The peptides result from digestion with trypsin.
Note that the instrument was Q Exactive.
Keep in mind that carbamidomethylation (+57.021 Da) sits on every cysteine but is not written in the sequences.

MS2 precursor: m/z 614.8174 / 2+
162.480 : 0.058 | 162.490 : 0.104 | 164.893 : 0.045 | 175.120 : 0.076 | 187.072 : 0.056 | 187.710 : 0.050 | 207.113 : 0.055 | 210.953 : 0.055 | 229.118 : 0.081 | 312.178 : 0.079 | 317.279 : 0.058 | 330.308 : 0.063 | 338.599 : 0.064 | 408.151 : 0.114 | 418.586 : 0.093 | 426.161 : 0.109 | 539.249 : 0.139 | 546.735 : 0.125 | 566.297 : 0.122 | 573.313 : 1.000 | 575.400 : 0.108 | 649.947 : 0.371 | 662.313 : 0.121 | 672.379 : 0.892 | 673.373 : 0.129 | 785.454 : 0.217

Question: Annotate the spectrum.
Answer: y1 = 175.120, y5 = 573.313, y6 = 672.379, b2 = 187.072, b4-H2O = 426.161, b5-H2O = 539.249

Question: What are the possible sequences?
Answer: EGEQLVGLNNR
Match probability: 0.99
Other contenders: none found

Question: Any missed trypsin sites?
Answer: No site was missed.

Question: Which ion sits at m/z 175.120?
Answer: m/z 175.120 is labelled y1, which refers to the last residue (R), charge 1+.

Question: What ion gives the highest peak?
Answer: m/z 573.313 corresponds to y5, i.e. the last 5 residues (GLNNR), charge 1+.

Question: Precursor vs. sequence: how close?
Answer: That is an error of -0.4 ppm, since the calculated m/z is 614.8177.